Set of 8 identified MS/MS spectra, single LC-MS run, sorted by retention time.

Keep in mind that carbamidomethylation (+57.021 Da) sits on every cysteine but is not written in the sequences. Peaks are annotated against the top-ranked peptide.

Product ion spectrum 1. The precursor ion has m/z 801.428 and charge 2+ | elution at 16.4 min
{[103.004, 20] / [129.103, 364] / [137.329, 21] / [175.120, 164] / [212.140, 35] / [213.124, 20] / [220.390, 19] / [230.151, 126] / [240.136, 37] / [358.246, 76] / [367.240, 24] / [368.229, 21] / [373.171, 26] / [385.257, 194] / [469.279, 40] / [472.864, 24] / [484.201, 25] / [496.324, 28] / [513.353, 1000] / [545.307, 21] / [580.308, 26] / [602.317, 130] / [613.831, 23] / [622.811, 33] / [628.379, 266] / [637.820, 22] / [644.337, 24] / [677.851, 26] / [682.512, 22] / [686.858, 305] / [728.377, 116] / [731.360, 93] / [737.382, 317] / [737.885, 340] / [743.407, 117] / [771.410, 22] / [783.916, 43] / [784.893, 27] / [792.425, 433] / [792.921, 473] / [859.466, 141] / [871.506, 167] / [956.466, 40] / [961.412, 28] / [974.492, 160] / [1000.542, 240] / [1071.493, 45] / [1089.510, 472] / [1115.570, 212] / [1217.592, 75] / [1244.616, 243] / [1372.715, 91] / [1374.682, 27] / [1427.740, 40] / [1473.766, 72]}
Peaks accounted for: y1 175.12 | b2-H2O 212.14 | b2-NH3 213.12 | b2 230.15 | b3 358.25 | y3-NH3 368.23 | int. KED 373.17 | y3 385.26 | b4-H2O 469.28 | y4-NH3 496.32 | y4 513.35 | b5 602.32 | y10²⁺ 622.81 | y5 628.38 | y11-H2O²⁺ 677.85 | y11²⁺ 686.86 | y12-H2O²⁺ 728.38 | b6 731.36 | y12²⁺ 737.38 | y12²⁺+i 737.89 | y6 743.41 | precursor-H2O²⁺ 792.43 | precursor-NH3²⁺ 792.92 | y7 871.51 | b8-H2O 956.47 | b8 974.49 | y8 1000.54 | b9-H2O 1071.49 | b9 1089.51 | y9 1115.57 | y10 1244.62 | y11 1372.72 | b12 1427.74 | y12 1473.77
Leading candidate: KTKEDEKDDKPIR (prob. 90%)
Modifications: none
Share of listed intensity explained: 86%

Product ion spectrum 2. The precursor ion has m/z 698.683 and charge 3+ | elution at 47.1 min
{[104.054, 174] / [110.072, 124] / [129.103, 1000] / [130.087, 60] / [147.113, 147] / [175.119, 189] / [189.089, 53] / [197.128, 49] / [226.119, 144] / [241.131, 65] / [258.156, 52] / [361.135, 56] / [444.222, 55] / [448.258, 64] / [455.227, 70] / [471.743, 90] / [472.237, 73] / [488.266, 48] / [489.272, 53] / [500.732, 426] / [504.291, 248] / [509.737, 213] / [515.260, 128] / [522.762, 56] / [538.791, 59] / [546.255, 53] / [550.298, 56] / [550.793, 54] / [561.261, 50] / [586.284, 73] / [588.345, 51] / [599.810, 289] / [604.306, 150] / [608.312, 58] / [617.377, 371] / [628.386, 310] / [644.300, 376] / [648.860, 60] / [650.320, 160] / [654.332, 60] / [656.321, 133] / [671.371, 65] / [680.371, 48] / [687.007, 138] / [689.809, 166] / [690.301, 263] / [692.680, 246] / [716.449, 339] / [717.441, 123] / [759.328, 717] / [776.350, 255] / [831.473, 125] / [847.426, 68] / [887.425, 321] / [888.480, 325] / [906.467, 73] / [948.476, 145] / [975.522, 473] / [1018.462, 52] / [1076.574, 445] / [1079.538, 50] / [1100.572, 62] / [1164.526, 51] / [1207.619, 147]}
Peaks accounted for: imm(M) 104.05 | y1-H2O 129.10 | y1-NH3 130.09 | y1 147.11 | int. TS 189.09 | b2-NH3 241.13 | b2 258.16 | int. TSGD 361.14 | b4 444.22 | y9²⁺ 488.27 | b9-H2O²⁺ 500.73 | y4 504.29 | b9²⁺ 509.74 | b5 515.26 | y10²⁺ 538.79 | y11²⁺ 604.31 | y5 617.38 | b6 644.30 | b13²⁺ 689.81 | precursor-H2O³⁺ 692.68 | y6 716.45 | b7 759.33 | y7 831.47 | b8 887.43 | y8 888.48 | y9 975.52 | b9 1018.46 | y10 1076.57 | y11 1207.62
Leading candidate: TREGAEDKMTSGDVLSNRK (prob. 99%)
Modifications: none
Share of listed intensity explained: 66%

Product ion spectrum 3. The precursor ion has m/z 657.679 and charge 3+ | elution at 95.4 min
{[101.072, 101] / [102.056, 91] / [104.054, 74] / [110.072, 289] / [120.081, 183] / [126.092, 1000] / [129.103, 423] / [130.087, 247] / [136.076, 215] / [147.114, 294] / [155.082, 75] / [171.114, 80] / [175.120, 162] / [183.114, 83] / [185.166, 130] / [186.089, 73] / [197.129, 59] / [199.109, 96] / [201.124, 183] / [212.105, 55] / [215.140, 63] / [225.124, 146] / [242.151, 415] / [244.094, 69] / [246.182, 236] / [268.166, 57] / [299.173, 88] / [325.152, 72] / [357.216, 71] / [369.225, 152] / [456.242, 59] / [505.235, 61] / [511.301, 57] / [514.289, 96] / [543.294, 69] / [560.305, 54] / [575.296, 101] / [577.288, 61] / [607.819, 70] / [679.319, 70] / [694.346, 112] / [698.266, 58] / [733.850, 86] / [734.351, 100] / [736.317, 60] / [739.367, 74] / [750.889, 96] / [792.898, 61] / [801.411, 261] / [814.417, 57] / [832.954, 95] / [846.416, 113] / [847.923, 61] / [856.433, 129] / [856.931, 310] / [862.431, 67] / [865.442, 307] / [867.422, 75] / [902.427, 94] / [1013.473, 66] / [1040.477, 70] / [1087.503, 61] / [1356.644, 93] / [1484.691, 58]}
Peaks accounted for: imm(Q) 101.07 | imm(E) 102.06 | y1-H2O 129.10 | y1-NH3 130.09 | y1 147.11 | b2-NH3 225.12 | b2 242.15 | y2 246.18 | int. LAN 299.17 | y3-H2O 357.22 | y5 560.31 | y12²⁺ 694.35 | y13²⁺ 750.89 | y14-NH3²⁺ 792.90 | y14²⁺ 801.41 | y15-H2O²⁺ 856.43 | y15-NH3²⁺ 856.93 | y15²⁺ 865.44
Leading candidate: [+42.0106]-AKQTLENERGELANEVK (prob. 90%)
Modifications: acetylation on the N-terminus
Share of listed intensity explained: 40%

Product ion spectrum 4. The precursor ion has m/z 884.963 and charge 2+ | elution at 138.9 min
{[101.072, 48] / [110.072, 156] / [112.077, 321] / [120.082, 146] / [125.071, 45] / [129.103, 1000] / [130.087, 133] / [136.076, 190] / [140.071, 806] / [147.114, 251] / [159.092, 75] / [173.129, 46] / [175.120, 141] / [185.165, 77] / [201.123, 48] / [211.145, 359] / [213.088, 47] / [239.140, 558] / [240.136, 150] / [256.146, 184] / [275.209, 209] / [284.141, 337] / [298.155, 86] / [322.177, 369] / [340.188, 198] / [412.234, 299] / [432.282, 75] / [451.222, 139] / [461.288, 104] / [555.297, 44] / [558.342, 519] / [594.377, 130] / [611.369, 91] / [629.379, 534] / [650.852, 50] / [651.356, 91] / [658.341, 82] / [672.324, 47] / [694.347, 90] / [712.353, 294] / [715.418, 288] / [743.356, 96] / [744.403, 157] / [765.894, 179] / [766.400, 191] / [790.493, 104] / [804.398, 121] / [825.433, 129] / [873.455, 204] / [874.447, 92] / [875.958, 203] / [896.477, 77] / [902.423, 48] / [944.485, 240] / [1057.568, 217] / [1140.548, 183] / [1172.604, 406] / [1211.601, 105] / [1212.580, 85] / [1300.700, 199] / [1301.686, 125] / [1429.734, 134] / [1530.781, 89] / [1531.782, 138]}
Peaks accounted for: a1 112.08 | y1-H2O 129.10 | y1-NH3 130.09 | b1 140.07 | y1 147.11 | imm(W) 159.09 | int. VT-CO 173.13 | int. VT 201.12 | a2 211.15 | b2 239.14 | int. PW-CO 256.15 | y2 275.21 | int. PW 284.14 | b3-H2O 322.18 | b3 340.19 | int. PWK 412.23 | b4-H2O 451.22 | y3 461.29 | y4 558.34 | y5 629.38 | y11²⁺ 650.85 | b6-H2O 694.35 | b6 712.35 | y6 744.40 | y13²⁺ 765.89 | y13²⁺+i 766.40 | b7 825.43 | y7 873.46 | precursor-H2O²⁺ 875.96 | b8 896.48 | y8 944.49 | y9 1057.57 | b10 1140.55 | y10 1172.60 | b11 1211.60 | y11 1300.70 | y12 1429.73 | y13 1530.78 | y13+i 1531.78
Leading candidate: [+42.0106]-PVTEKDLAEDAPWKK (prob. 99%)
Modifications: acetylation on the N-terminus
Share of listed intensity explained: 79%

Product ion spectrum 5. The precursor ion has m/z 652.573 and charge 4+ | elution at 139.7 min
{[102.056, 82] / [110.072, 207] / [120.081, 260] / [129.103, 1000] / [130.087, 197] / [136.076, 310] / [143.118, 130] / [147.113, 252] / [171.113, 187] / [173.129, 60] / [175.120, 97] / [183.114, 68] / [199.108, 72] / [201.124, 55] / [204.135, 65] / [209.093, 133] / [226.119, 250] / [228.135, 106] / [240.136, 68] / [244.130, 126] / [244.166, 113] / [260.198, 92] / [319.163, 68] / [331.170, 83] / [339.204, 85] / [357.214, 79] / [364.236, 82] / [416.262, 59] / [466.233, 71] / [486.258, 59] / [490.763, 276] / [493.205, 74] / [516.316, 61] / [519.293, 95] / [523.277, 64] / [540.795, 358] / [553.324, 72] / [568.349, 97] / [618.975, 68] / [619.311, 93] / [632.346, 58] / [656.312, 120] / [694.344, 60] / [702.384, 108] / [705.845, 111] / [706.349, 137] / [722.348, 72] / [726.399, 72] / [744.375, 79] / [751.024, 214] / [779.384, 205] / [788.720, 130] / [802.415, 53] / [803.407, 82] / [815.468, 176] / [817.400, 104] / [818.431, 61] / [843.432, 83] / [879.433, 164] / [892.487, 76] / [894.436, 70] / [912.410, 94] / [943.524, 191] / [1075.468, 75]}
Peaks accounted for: imm(E) 102.06 | imm(F) 120.08 | y1-H2O 129.10 | y1-NH3 130.09 | imm(Y) 136.08 | y1 147.11 | b2-H2O 226.12 | b2 244.13 | y2 260.20 | b3-H2O 339.20 | b3 357.21 | y8²⁺ 490.76 | y11²⁺ 656.31 | y12²⁺ 705.85 | y12²⁺+i 706.35 | y19³⁺ 751.02 | y13²⁺ 779.38 | y20³⁺ 788.72 | y14²⁺ 843.43
Leading candidate: DKLSGEYEKFVSEDDRNSFTLK (prob. 90%)
Modifications: none
Share of listed intensity explained: 48%

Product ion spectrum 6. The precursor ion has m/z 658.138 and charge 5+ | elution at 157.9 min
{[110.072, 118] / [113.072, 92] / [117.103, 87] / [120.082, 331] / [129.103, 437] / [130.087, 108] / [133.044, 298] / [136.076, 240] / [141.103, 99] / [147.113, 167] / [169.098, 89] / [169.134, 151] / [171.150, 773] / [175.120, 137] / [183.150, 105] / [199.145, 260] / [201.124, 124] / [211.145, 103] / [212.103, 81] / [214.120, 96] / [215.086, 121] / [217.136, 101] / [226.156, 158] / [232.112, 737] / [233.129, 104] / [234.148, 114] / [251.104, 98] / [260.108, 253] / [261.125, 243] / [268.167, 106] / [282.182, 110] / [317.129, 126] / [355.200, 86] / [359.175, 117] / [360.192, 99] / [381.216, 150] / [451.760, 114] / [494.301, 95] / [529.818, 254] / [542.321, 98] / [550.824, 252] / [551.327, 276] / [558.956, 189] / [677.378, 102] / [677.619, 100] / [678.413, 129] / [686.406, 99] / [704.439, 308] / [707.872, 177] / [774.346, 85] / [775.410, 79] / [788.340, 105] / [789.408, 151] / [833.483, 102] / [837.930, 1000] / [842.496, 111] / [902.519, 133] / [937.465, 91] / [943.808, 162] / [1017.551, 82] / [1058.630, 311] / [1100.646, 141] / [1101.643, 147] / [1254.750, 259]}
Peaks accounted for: imm(H) 110.07 | imm(F) 120.08 | y1-H2O 129.10 | y1-NH3 130.09 | imm(C(cam)) 133.04 | imm(Y) 136.08 | y1 147.11 | a2 171.15 | b2 199.15 | y2 234.15 | int. CVG 317.13 | int. PKE 355.20 | b3 359.18 | y3 381.22 | y4 494.30 | y9²⁺ 529.82 | y6 704.44 | y7 833.48 | y24³⁺ 943.81 | y9 1058.63 | y11 1254.75
Leading candidate: VVCVGMNYVDHCKEQNVPVPKEPIIFSK (prob. 90%)
Modifications: only the fixed ones
Share of listed intensity explained: 41%

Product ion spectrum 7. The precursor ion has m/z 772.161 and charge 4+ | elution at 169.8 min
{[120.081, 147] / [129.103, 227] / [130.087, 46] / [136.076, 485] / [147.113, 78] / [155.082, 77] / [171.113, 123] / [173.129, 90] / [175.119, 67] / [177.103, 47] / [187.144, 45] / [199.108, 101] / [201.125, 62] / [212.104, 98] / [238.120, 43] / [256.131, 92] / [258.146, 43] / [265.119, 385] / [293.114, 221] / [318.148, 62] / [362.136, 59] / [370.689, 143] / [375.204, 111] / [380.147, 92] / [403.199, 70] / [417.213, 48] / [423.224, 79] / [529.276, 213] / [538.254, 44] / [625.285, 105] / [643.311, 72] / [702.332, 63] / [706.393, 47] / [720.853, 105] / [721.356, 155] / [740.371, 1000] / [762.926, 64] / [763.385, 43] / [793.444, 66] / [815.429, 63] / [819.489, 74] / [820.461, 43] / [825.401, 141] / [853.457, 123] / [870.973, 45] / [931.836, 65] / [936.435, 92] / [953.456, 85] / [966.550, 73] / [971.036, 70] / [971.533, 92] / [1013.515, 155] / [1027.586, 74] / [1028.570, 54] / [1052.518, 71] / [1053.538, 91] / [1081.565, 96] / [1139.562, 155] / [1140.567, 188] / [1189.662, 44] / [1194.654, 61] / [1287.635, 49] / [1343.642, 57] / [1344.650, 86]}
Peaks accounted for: imm(Y) 136.08 | int. SL-CO 173.13 | y1 175.12 | int. SL 201.13 | int. PN 212.10 | int. KE 258.15 | a2 265.12 | b2 293.11 | b3-H2O 362.14 | y6²⁺ 370.69 | b3 380.15 | y4 529.28 | y5 643.31 | y6 740.37 | y7 853.46 | y25³⁺ 931.84 | y8 966.55 | y9 1081.57 | y10 1194.65
Leading candidate: YESLTDPSKLDSGKELKIDIIPNPQER (prob. 90%)
Modifications: none
Share of listed intensity explained: 47%

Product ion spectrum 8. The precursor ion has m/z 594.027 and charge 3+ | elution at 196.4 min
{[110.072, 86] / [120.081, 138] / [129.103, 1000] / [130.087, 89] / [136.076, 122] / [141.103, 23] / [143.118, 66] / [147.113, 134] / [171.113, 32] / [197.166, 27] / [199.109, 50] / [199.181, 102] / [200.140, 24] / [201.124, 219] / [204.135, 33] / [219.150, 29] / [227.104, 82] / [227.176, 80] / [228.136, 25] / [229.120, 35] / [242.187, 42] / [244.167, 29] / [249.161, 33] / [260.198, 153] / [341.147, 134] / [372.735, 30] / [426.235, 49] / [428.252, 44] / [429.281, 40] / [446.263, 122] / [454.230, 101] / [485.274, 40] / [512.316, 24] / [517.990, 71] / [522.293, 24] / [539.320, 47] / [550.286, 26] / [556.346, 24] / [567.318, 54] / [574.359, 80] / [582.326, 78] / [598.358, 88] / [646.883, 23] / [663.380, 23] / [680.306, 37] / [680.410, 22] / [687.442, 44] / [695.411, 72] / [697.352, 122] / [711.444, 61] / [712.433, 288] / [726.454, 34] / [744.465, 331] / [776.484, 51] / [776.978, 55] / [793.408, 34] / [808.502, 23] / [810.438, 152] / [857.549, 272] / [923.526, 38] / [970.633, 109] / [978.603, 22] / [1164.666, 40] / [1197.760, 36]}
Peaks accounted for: y1-H2O 129.10 | y1-NH3 130.09 | int. LG-CO 143.12 | y1 147.11 | int. LG 171.11 | int. PE-CO 199.11 | int. LL-CO 199.18 | int. NL-CO 200.14 | a2 201.12 | int. PE 227.10 | int. LL 227.18 | int. NL 228.14 | b2 229.12 | y2-H2O 242.19 | y2 260.20 | int. PEN 341.15 | y7²⁺ 372.74 | y4-H2O 428.25 | y8²⁺ 429.28 | y4 446.26 | int. PENL 454.23 | y14³⁺ 517.99 | y5-H2O 556.35 | int. PENLL 567.32 | y5 574.36 | y6 687.44 | b6 697.35 | y13²⁺ 712.43 | y7-H2O 726.45 | y7 744.47 | y14²⁺ 776.48 | b7-NH3 793.41 | b7 810.44 | y8 857.55 | b8 923.53 | y9 970.63 | y11 1197.76
Leading candidate: DIKPENLLLGLKGELK (prob. 99%)
Modifications: none
Share of listed intensity explained: 77%

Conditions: Origin (species): Homo sapiens. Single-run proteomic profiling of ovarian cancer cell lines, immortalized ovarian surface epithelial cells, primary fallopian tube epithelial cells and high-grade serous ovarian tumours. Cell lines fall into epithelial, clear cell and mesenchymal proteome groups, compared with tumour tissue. The sample: material: cell line; strain: IOSE397. Protease for the digest: trypsin. Fragmented by HCD.